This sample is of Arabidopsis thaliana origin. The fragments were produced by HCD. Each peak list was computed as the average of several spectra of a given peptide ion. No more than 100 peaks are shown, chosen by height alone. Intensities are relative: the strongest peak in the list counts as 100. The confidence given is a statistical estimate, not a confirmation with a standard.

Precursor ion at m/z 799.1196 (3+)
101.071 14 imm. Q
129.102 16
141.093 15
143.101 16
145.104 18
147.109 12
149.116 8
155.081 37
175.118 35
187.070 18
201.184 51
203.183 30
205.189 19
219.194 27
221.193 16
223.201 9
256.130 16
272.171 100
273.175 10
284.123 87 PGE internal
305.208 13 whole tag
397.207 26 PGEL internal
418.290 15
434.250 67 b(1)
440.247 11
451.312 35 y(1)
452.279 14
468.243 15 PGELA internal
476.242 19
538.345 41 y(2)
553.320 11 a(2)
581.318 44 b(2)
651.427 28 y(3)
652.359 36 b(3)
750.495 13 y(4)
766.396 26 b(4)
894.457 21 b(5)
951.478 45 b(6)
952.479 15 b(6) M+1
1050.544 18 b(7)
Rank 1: (+304.21)-EFANQGVQPGELAVISK(+304.21), 99%
Explained intensity: 52%; Protein match: Monodehydroascorbate reductase 1, peroxisomal (MDAR1, Q9LFA3); Position in protein: 23-39; Stretches of unproven order: Q8-A13